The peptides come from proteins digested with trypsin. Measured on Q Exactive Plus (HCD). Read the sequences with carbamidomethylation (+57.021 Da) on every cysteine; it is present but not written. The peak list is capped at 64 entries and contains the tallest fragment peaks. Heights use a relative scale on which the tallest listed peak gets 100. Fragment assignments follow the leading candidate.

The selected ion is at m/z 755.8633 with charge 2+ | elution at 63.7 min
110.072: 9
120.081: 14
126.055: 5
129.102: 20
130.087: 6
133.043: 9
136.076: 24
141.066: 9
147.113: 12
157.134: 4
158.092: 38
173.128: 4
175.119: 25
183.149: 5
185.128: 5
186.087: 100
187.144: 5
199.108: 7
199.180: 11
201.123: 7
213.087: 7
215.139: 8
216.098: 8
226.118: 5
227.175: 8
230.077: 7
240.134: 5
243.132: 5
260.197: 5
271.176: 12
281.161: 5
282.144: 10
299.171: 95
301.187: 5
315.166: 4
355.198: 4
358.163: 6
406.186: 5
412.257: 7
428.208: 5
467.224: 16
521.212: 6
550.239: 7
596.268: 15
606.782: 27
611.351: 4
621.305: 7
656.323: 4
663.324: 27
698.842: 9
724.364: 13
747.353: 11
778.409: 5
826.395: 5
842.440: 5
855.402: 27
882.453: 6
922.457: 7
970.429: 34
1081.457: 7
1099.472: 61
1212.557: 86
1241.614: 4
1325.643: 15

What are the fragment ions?
y1+ +R	175.119
y3+ +YE	467.224
y4+ +E	596.268
y5+ +K	724.364
y6+ +M	855.402
y6++	428.208
y7+ +D	970.429
y8+ +E	1099.472
y8++	550.239
y9+ +L	1212.557
y9++	606.782
y10+ +I	1325.643
y10++	663.324
y11++ +A	698.842
b2+ +NA	186.087
b3+ +I	299.171
b4+ +L	412.257
b6+ +ED	656.323
y8-H2O+	1081.457
b3-H2O+	281.161
b3-NH3+	282.144
a2+	158.092
a3+	271.176
p-NH3++	747.353
int AI-CO	157.134
int AI	185.128
int IL-CO	199.180
int LE-CO	215.139
int IL	227.175
int LE	243.132
int LED	358.163
Imm-Y	136.076

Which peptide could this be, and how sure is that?
NAILEDMKEYER (very strong)

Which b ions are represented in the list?
b2, b3, b4 and b6.

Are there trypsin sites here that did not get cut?
1 left uncut: after K8.